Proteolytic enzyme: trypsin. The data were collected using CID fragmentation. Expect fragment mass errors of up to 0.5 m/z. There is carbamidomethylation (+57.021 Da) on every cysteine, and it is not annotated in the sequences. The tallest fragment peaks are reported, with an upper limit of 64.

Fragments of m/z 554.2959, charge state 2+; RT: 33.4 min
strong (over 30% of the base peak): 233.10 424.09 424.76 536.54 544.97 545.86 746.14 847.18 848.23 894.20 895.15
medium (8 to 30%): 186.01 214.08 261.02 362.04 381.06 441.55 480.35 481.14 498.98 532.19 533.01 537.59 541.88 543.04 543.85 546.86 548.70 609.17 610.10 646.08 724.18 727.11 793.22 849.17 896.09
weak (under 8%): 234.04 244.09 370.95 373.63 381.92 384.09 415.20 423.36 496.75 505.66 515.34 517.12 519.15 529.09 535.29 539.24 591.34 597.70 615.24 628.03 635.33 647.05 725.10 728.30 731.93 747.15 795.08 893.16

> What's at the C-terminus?
K = lysine.

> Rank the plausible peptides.
FITHEVSFK 0.99

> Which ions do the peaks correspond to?
544.97 -> precursor-H2O++; 424.09 -> y7++; 847.18 -> y7; 233.10 -> a2; 848.23 -> y7 M+1; 746.14 -> y6; 480.35 -> y4; 261.02 -> b2; 609.17 -> y5; 381.06 -> y3; 498.98 -> b4; 727.11 -> b6; 362.04 -> b3; 373.63 -> y6++; 747.15 -> y6 M+1; 628.03 -> b5